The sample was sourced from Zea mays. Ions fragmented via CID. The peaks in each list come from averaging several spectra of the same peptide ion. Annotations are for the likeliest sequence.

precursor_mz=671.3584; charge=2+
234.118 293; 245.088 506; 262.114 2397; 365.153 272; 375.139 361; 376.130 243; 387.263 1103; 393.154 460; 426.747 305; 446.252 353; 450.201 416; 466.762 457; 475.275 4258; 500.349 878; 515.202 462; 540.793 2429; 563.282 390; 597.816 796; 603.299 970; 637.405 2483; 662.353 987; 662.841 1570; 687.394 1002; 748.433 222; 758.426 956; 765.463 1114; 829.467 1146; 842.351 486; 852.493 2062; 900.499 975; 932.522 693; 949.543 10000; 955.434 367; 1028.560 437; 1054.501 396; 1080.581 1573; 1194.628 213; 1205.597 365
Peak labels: 387.263 (y3 +VIR), 500.349 (y4 +I), 637.405 (y5 +H), 765.463 (y6 +Q), 852.493 (y7 +S), 426.747 (y7^2+), 949.543 (y8 +P), 475.275 (y8^2+), 1080.581 (y9 +M), 540.793 (y9^2+), 1194.628 (y10 +N), 597.816 (y10^2+), 262.114 (b2 +FN), 393.154 (b3 +M), 842.351 (b7), 955.434 (b8 +I), 1054.501 (b9 +V), 748.433 (y6-NH3), 932.522 (y8-NH3), 466.762 (y8-NH3^2+), 245.088 (b2-NH3), 375.139 (b3-H2O), 376.130 (b3-NH3), 234.118 (a2), 662.841 (p-NH3^2+), 450.201 (PSQH internal), 563.282 (PSQHI internal), 662.353 (PSQHIV internal)
Assignment: FNMPSQHIVIR
Est. probability: 99%
Formula: C60H96N18O15S
Cleavages seen: 9 of 10